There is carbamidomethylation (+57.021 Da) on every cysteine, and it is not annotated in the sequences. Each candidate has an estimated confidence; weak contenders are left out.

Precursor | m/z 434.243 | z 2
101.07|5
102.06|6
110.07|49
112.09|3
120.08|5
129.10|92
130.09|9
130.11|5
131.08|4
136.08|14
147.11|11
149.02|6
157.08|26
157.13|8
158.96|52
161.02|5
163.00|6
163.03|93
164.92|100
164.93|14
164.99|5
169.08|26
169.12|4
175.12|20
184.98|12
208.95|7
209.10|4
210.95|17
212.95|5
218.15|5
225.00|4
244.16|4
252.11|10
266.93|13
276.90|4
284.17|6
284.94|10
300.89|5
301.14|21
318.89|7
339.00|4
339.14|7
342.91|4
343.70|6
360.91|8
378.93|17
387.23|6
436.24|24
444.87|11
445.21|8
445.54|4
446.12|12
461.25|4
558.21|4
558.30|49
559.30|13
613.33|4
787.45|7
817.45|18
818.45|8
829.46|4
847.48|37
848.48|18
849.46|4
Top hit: no peptide assigned
Precursor neutral mass: 866.471 Da

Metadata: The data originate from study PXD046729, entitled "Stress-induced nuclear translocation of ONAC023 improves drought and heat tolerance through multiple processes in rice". Species of origin: Oryza sativa. The sample: strain: Zhonghua 11 (japonica); material: seedlings; extract: anti-FLAG immunoprecipitation, in-gel trypsin digest. Mass spectrometer: LTQ Orbitrap Velos. Fragment m/z values are accurate only to about 0.5.